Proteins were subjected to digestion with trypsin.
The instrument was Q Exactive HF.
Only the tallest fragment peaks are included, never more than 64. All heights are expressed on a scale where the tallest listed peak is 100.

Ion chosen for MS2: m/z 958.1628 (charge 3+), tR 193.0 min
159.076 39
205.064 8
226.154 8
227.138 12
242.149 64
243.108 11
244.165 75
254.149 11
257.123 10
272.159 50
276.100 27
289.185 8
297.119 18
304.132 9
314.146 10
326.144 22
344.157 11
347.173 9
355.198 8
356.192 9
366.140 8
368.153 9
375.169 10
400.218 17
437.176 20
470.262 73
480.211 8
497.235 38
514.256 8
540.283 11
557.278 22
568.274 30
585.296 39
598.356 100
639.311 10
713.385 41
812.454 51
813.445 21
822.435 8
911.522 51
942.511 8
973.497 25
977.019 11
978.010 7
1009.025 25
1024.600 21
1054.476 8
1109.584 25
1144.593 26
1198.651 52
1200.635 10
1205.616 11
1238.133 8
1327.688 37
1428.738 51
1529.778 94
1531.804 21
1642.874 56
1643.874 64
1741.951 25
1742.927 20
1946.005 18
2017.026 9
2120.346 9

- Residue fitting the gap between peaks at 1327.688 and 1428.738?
  Taking the difference yields 101.050, in agreement with threonine (T), residue mass 101.048.

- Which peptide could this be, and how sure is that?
  SALQNAASIAGM[Oxidation]VLTTEC[Carbamidomethyl]IIVDKPEPK
Posterior probability: 99%
Could also be: nothing close

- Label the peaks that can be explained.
  159.076 -> b2; 205.064 -> int. GM[Oxidation]; 226.154 -> y2-H2O; 227.138 -> y2-NH3; 242.149 -> int. LQ; 243.108 -> int. QN; 244.165 -> y2; 254.149 -> b3-H2O; 257.123 -> int. NAA; 272.159 -> b3; 276.100 -> int. AGM[Oxidation]; 304.132 -> int. GM[Oxidation]V; 314.146 -> int. QNA; 344.157 -> int. NAAS; 355.198 -> y3-H2O; 356.192 -> int. LQN; 375.169 -> int. AGM[Oxidation]V; 400.218 -> b4; 470.262 -> y4; 497.235 -> b5-NH3; 514.256 -> b5; 568.274 -> b6-NH3; 585.296 -> b6; 598.356 -> y5; 639.311 -> b7-NH3; 713.385 -> y6; 812.454 -> y7; 973.497 -> y17 2+; 977.019 -> y18-CH4SO 2+; 1009.025 -> y18 2+; 1144.593 -> y21 2+; 1198.651 -> y10; 1327.688 -> y11; 1428.738 -> y12; 1529.778 -> y13; 1642.874 -> y14; 1643.874 -> y14 M+1; 1741.951 -> y15; 1946.005 -> y17; 2017.026 -> y18

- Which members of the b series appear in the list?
  b2, b3, b4, b5 and b6.